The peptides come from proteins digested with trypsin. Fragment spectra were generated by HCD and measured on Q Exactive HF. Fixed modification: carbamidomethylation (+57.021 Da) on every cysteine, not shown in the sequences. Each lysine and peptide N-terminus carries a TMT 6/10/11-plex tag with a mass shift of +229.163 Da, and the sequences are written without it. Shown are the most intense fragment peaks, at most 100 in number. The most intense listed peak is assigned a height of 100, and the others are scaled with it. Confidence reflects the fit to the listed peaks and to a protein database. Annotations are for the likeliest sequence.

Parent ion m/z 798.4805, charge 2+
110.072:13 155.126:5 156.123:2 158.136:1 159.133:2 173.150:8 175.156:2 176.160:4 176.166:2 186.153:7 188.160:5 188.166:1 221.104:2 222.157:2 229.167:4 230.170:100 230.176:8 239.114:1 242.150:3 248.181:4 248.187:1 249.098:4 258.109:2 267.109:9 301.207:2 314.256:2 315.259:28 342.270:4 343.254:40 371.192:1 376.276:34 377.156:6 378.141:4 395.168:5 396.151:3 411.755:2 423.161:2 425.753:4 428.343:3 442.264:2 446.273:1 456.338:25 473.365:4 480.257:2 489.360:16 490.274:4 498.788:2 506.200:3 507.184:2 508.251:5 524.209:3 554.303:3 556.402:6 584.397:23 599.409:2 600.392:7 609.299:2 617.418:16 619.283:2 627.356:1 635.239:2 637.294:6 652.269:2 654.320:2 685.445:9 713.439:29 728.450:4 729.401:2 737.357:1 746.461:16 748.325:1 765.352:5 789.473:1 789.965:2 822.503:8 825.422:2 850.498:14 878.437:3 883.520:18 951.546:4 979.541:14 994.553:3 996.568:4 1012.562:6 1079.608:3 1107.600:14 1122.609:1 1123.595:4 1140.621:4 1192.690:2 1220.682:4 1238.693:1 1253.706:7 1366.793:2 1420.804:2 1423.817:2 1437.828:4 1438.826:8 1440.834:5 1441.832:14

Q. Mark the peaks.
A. 110.072: imm. H, 230.170: intact tag, 239.114: internal-EH-CO, 242.150: internal-LQ, 249.098: internal-EH-H2O, 258.109: internal-QE, 267.109: internal-EH, 315.259: a1, 343.254: b1, 371.192: internal-LQE, 376.276: y1, 377.156: internal-QEH-H2O, 378.141: internal-EHE-H2O, 395.168: internal-QEH, 396.151: internal-EHE, 425.753: b5++, 428.343: a2, 442.264: y5++, 456.338: b2, 489.360: y2, 490.274: b6++, 508.251: internal-LQEH, 524.209: internal-QEHE, 554.303: b7++, 556.402: a3, 584.397: b3, 599.409: y3-H2O, 600.392: y3-NH3, 617.418: y3, 627.356: y8++, 685.445: a4, 713.439: b4, 728.450: y4-H2O, 746.461: y4, 789.473: precursor-H2O++, 789.965: precursor-NH3++, 822.503: a5, 850.498: b5, 883.520: y5, 951.546: a6, 979.541: b6, 994.553: y6-H2O, 1012.562: y6, 1079.608: a7, 1107.600: b7, 1122.609: y7-H2O, 1123.595: y7-NH3, 1140.621: y7, 1192.690: a8, 1220.682: b8, 1253.706: y8

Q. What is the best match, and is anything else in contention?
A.
* ILQEHEQIK (confidence 99%)